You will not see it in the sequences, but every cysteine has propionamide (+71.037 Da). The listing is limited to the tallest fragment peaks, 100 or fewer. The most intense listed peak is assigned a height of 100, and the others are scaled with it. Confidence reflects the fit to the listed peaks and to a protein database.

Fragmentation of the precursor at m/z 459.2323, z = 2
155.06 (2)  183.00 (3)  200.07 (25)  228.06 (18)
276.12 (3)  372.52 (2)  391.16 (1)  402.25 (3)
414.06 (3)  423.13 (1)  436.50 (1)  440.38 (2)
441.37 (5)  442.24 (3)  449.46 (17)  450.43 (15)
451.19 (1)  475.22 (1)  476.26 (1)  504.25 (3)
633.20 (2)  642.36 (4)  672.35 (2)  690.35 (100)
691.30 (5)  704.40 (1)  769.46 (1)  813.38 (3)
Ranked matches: {"NIGEIDEK": "99%"}
Modifications: none | Monoisotopic mass: 916.4502 Da | Share of listed intensity explained: 73% | Backbone bonds with an ion: 6 of 7 | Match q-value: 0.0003 | Protein: S1 RNA-binding domain-containing protein (CD630_01450, Q18CN4) | Residues whose order the peaks leave open: E7-K8
Fragment ions: y6 690.35, a2 200.07, b2 228.06, y6+i 691.30, b6 642.36, y4 504.25, y7²⁺ 402.25, y2 276.12, b4 414.06, y5 633.20, y3 391.16

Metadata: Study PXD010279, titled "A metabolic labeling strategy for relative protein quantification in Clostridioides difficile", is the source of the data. The analysed material came from Clostridioides difficile 630. The sample: strain: 630Δerm; material: cells; extract: cytosolic protein fraction; medium: brain heart infusion (BHI) complex medium; time: late exponential phase; internal standard: 15N-labelled cells grown on 15N-CDCM. The proteins underwent trypsin digestion. The measurements used LTQ Orbitrap Velos as the mass spectrometer and CID for fragmentation. Fragment m/z values are accurate only to about 0.5.